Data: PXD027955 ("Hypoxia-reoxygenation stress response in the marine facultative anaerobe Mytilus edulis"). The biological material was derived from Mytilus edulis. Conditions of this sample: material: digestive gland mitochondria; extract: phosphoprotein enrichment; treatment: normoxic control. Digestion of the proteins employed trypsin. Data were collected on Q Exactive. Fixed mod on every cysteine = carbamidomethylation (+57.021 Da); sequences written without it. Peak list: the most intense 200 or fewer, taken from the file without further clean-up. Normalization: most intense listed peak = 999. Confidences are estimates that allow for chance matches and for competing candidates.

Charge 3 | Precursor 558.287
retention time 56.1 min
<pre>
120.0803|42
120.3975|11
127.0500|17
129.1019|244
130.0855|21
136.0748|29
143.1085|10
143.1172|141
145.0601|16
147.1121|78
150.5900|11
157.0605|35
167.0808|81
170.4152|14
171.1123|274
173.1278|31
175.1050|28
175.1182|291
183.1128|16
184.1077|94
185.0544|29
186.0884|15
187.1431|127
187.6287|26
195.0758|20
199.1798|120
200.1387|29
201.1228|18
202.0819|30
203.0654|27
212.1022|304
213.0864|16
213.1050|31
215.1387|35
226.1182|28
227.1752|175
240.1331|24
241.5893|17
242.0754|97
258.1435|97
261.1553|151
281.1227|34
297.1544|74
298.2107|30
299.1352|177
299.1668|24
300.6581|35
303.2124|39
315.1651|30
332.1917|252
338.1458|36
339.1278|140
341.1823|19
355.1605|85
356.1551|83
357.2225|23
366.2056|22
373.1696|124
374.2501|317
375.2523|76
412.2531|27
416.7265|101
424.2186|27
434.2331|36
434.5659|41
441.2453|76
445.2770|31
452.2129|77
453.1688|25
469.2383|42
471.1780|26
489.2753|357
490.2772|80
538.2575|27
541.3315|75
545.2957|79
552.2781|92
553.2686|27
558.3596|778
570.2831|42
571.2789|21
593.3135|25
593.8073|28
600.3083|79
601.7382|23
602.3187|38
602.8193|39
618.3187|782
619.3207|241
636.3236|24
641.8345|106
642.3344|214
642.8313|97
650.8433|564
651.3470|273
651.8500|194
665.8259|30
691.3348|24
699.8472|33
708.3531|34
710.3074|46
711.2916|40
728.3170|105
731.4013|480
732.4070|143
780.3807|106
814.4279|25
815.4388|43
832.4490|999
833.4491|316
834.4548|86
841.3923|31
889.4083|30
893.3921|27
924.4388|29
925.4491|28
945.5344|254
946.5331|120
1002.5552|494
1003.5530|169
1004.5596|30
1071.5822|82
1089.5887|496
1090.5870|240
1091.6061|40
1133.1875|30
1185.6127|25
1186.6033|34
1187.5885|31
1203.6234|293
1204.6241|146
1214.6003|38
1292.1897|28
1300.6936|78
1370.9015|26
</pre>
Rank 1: LGSDPNSGLTIEDAKR 99%
Calculated monoisotopic mass: 1671.8428 Da; Matched intensity: 76%; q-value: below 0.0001; Observed mass: 1671.839 Da
Peak identities: y1 = 175.1182, y2 = 303.2124, y3 = 374.2501, y3++ = 187.6287, y4 = 489.2753, y5 = 618.3187, y6 = 731.4013, y6++ = 366.2056, y7 = 832.4490, y7++ = 416.7265, y8 = 945.5344, y9 = 1002.5552, y10 = 1089.5887, y10++ = 545.2957, y11 = 1203.6234, y11++ = 602.3187, y12 = 1300.6936, y12++ = 650.8433, y13++ = 708.3531, y15++ = 780.3807, b2 = 171.1123, b3 = 258.1435, b4 = 373.1696, b8 = 728.3170, b9 = 841.3923, y3-NH3 = 357.2225, y5-H2O = 600.3083, y5-H2O++ = 300.6581, y7-H2O = 814.4279, y10-H2O = 1071.5822, y11-H2O = 1185.6127, y11-NH3 = 1186.6033, y11-H2O++ = 593.3135, y11-NH3++ = 593.8073, y12-H2O++ = 641.8345, y12-NH3++ = 642.3344, y13-NH3++ = 699.8472, b3-H2O = 240.1331, b4-H2O = 355.1605, b5-H2O = 452.2129, b8-H2O = 710.3074, b8-NH3 = 711.2916, b10-H2O = 924.4388, a2 = 143.1172, prec-H2O+++ = 552.2781, internal GS-H2O = 127.0500, internal GS = 145.0601, internal PN-CO = 184.1077, internal SD-H2O = 185.0544, internal LT-CO = 187.1431, internal AK = 200.1387, internal NS = 202.0819, internal SD = 203.0654, internal PN = 212.1022, internal DP = 213.0864, internal LT = 215.1387, internal PNS-H2O = 281.1227, internal PNS = 299.1352, internal DAK = 315.1651, internal PNSG = 356.1551, internal PNSGL = 469.2383, internal PNSGLT = 570.2831, internal PN M+1 = 213.1050, y3 M+1 = 375.2523, y4 M+1 = 490.2772, y11++ M+1 = 602.8193, y5 M+1 = 619.3207, y12-NH3++ M+1 = 642.8313, y12++ M+1 = 651.3470, y12++ M+2 = 651.8500, y6 M+1 = 732.4070, y7 M+1 = 833.4491, y7 M+2 = 834.4548, b10-H2O M+1 = 925.4491, y8 M+1 = 946.5331, y9 M+1 = 1003.5530, y9 M+2 = 1004.5596, y10 M+1 = 1090.5870, y11 M+1 = 1204.6241